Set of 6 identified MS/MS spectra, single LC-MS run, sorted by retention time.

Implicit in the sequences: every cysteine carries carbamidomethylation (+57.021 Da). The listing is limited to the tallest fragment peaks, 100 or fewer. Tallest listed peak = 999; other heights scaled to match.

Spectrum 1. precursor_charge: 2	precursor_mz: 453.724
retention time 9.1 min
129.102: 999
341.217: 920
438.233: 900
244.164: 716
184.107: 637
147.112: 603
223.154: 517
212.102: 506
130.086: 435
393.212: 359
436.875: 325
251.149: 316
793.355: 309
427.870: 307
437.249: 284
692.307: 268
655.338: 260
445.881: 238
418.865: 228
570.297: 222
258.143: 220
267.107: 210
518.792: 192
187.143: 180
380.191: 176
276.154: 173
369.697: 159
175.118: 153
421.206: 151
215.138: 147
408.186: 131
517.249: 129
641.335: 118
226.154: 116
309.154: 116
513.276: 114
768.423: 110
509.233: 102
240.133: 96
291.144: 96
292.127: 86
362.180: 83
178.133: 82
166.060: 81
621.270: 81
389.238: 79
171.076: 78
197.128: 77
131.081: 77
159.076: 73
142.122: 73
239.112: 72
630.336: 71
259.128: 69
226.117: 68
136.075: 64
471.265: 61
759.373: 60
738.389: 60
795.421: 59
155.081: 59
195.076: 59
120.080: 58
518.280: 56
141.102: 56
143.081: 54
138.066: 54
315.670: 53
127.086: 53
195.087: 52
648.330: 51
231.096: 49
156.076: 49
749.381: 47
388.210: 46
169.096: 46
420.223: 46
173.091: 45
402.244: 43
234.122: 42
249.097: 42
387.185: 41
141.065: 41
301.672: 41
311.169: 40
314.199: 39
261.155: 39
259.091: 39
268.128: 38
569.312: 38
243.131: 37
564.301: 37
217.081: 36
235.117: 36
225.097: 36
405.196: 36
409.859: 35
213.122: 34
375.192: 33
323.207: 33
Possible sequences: {"ITASEEEK": "99%"}
Matched intensity: 24%
Cleavages seen: 6 of 7
Peak annotations: 129.102 y1-H2O, 130.086 y1-NH3, 147.112 y1, 187.143 a2, 197.128 b2-H2O, 215.138 b2, 258.143 y2-H2O, 259.128 y2-NH3, 276.154 y2, 387.185 y3-H2O, 405.196 y3, 621.270 y5, 692.307 y6, 793.355 y7
Apparently also in the isolation window: HIHELEK, charge 2, m/z 453.24; its peaks: 251.149 b2, 388.210 b3, 389.238 y3, 517.249 b4, 518.280 y4, 630.336 b5, 655.338 y5, 759.373 b6, 768.423 y6

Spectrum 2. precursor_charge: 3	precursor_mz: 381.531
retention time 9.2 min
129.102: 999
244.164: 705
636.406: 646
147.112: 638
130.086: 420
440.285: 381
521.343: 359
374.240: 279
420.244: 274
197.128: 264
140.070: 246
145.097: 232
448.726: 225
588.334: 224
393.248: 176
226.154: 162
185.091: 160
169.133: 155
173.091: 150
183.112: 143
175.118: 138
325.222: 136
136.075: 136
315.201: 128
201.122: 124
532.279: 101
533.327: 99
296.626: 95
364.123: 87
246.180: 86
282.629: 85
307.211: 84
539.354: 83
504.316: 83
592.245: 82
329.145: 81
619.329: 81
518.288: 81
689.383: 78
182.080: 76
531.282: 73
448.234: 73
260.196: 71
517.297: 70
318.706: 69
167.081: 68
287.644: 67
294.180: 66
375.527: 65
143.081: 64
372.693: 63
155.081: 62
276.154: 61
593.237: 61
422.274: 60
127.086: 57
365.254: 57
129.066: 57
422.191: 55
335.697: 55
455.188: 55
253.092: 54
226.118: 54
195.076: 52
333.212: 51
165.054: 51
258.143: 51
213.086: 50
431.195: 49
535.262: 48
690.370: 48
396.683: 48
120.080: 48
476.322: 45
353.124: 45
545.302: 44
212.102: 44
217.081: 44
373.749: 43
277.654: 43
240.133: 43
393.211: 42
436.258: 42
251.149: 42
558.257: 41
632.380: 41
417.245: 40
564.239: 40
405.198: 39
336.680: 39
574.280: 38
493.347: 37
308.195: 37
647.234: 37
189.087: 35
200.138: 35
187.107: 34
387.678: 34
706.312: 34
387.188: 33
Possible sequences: {"QTQDHISSVK": "99%"}
Matched intensity: 30%
Cleavages seen: 7 of 9
Peak annotations: 129.102 y1-H2O, 130.086 y1-NH3, 147.112 y1, 212.102 b2-H2O, 213.086 b2-NH3, 246.180 y2, 296.626 b5-H2O^2+, 315.201 y3-H2O, 333.212 y3, 335.697 y6^2+, 375.527 prec-H2O^3+, 393.211 y7^2+, 396.683 b7-H2O^2+, 420.244 y4, 448.234 y8-H2O^2+, 448.726 y8-NH3^2+, 455.188 b4-H2O, 533.327 y5, 592.245 b5-H2O, 706.312 b6-NH3

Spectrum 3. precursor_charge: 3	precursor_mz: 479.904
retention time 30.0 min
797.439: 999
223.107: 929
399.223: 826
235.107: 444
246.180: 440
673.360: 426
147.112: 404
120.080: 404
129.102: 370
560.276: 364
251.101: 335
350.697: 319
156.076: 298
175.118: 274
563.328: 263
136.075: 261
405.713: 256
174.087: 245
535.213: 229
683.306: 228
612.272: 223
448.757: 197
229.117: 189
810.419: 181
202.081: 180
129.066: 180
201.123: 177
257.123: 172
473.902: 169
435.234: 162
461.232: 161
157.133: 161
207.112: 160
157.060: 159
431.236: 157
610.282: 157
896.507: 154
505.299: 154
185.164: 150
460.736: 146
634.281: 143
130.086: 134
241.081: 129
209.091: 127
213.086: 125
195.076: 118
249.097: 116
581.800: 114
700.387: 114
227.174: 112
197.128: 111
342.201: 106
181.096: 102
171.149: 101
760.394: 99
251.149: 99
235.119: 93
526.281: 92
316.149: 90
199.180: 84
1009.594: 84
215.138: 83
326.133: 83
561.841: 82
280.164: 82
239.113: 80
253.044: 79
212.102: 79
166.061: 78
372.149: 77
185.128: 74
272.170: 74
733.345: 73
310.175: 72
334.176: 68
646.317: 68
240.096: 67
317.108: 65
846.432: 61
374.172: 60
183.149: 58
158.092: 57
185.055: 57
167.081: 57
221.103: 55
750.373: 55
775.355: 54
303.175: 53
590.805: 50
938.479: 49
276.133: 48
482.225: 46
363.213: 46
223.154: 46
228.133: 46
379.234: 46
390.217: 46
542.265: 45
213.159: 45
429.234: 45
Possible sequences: {"QEELQHLEQQR": "99%"}
Matched intensity: 19%
Cleavages seen: 9 of 10
Peak annotations: 158.092 y1-NH3, 175.118 y1, 240.096 b2-H2O, 241.081 b2-NH3, 303.175 y2, 374.172 b6-H2O^2+, 405.713 y6^2+, 431.236 y3, 460.736 y7-H2O^2+, 461.232 y7-NH3^2+, 473.902 prec-H2O^3+, 482.225 b4-H2O, 526.281 y8^2+, 542.265 y4-H2O, 560.276 y4, 581.800 y9-H2O^2+, 590.805 y9^2+, 610.282 b5-H2O, 646.317 y10-H2O^2+, 673.360 y5, 810.419 y6, 938.479 y7
Apparently also in the isolation window: NSDIIVPHKYPR, charge 3, m/z 480.26; its peaks: 202.081 b2, 272.170 y2, 317.108 b3, 435.234 y3, 563.328 y4, 700.387 y5, 797.439 y6, 896.507 y7, 1009.594 y8

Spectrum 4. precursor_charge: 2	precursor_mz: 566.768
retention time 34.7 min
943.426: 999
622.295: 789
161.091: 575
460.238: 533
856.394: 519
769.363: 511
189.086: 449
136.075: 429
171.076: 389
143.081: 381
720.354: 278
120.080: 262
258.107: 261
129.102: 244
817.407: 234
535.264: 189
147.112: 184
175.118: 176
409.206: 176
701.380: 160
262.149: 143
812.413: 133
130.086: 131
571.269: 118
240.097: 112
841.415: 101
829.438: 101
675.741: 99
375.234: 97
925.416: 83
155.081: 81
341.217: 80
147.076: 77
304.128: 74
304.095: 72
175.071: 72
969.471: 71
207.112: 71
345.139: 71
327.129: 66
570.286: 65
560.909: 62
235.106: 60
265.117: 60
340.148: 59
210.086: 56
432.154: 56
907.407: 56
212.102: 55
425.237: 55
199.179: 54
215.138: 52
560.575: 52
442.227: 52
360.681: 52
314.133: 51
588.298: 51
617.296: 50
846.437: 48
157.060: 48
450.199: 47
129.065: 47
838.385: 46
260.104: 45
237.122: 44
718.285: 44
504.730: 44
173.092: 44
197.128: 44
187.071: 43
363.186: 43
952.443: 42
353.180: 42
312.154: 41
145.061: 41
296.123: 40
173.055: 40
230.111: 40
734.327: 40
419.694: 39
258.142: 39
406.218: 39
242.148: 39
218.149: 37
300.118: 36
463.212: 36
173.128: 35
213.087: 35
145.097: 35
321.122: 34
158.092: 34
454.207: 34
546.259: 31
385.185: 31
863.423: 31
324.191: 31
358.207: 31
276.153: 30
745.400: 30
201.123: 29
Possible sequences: {"DGMQLQPSEK": "99%"}
Matched intensity: 17%
Cleavages seen: 8 of 9
Peak annotations: 129.102 y1-H2O, 130.086 y1-NH3, 145.061 a2, 147.112 y1, 173.055 b2, 258.142 y2-H2O, 276.153 y2, 304.095 b3, 363.186 y3, 406.218 y7-H2O^2+, 432.154 b4, 442.227 y4-H2O, 460.238 y4, 570.286 y5-H2O, 571.269 y5-NH3, 588.298 y5, 701.380 y6, 812.413 y7-NH3, 829.438 y7
Apparently also in the isolation window: STSSFSCLSR, charge 2, m/z 566.26; its peaks: 175.118 y1, 189.086 b2, 262.149 y2, 375.234 y3, 535.264 y4, 622.295 y5, 769.363 y6, 856.394 y7, 943.426 y8

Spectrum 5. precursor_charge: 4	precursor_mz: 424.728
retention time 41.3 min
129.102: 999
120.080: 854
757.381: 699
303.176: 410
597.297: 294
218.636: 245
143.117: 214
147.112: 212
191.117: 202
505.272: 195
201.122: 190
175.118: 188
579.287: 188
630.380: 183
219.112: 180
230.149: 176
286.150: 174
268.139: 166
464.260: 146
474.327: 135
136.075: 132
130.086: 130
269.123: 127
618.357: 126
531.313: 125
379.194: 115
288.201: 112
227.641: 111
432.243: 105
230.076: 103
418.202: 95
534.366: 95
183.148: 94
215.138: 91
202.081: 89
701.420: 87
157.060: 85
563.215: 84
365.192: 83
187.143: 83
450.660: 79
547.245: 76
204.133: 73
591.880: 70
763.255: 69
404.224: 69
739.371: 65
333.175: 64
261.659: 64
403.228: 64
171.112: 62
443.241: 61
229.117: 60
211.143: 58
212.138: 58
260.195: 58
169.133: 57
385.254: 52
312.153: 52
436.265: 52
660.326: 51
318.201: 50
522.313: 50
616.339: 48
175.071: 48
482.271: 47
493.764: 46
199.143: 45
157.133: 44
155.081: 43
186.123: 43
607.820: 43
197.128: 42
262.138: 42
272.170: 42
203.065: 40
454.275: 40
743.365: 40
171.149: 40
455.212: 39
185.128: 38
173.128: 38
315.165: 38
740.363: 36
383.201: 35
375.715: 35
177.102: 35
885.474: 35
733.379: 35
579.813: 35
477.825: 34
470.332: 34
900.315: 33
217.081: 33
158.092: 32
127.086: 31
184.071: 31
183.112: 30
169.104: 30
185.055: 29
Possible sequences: {"ERPVDITKPLEDQR": "99%"}
Matched intensity: 30%
Cleavages seen: 12 of 13
Peak annotations: 158.092 y1-NH3, 175.118 y1, 268.139 b2-H2O, 269.123 b2-NH3, 286.150 b2, 303.176 y2, 312.153 PVD internal, 365.192 b3-H2O, 379.194 y6^2+, 383.201 b3, 418.202 y3, 443.241 y7^2+, 454.275 a4, 455.212 PLED internal, 464.260 b4-H2O, 482.271 b4, 493.764 y8^2+, 547.245 y4, 579.287 b5-H2O, 597.297 b5, 607.820 y10^2+, 660.326 y5, 739.371 y6-H2O, 757.381 y6, 885.474 y7

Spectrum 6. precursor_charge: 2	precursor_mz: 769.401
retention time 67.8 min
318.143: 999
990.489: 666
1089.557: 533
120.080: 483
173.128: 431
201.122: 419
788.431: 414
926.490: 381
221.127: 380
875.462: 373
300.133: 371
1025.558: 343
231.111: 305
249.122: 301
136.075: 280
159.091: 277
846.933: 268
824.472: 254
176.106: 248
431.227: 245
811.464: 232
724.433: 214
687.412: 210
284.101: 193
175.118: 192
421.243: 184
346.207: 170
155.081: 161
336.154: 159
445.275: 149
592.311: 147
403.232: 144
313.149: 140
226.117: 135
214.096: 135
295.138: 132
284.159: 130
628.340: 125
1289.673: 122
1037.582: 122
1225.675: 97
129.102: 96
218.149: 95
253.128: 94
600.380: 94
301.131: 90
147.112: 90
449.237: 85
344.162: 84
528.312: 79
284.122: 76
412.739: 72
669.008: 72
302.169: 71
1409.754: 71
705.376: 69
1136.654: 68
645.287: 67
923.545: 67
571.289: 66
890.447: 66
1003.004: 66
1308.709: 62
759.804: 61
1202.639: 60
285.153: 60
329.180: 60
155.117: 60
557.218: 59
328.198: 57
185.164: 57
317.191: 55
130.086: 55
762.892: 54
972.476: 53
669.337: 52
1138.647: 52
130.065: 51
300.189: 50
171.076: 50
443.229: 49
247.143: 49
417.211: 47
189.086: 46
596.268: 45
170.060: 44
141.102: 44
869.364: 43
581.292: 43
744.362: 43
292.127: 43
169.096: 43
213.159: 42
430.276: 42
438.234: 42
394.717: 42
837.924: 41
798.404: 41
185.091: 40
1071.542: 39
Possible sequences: {"FTSIVDSPVM[Oxidation]VQAK": "99%"}
Matched intensity: 60%
Cleavages seen: 11 of 13
Peak annotations: 120.080 F immonium, 129.102 y1-H2O, 130.086 y1-NH3, 147.112 y1, 171.076 TS-H2O internal, 185.091 SP internal, 185.164 IV-CO internal, 189.086 TS internal, 201.122 y2-NH3, 213.159 IV internal, 218.149 y2, 221.127 a2, 231.111 b2-H2O, 249.122 b2, 284.159 SPV internal, 300.189 SIV internal, 302.169 TSI internal, 318.143 b3-H2O, 328.198 y3-H2O, 329.180 y3-NH3, 336.154 b3, 344.162 PVM[Oxidation] internal, 346.207 y3, 394.717 y7^2+, 421.243 a4, 431.227 b4-H2O, 438.234 y8^2+, 443.229 PVM[Oxidation]V internal, 445.275 y4, 449.237 b4, 528.312 y5-CH4SO, 571.289 PVM[Oxidation]VQ internal, 592.311 y5, 724.433 y7-CH4SO, 788.431 y7, 811.464 y8-CH4SO, 875.462 y8, 926.490 y9-CH4SO, 972.476 y9-H2O, 990.489 y9, 1025.558 y10-CH4SO, 1071.542 y10-H2O, 1089.557 y10, 1138.647 y11-CH4SO, 1202.639 y11, 1225.675 y12-CH4SO, 1289.673 y12
Apparently also in the isolation window: WNPGASPADTGDVNVHSGIIAAR, charge 3, m/z 769.05; its peaks: 175.118 y1, 301.131 b2, 317.191 y3, 430.276 y4, 600.380 y6, 687.412 y7, 824.472 y8, 1037.582 y10, 1136.654 y11

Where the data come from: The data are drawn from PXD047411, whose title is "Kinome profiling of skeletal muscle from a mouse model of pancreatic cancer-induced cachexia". Sample: Mus musculus. The sample: strain: C57BL/6J; material: quadriceps muscle; extract: multiplexed kinase inhibitor bead enrichment. Protease used: trypsin. Setup: Q Exactive HF, HCD.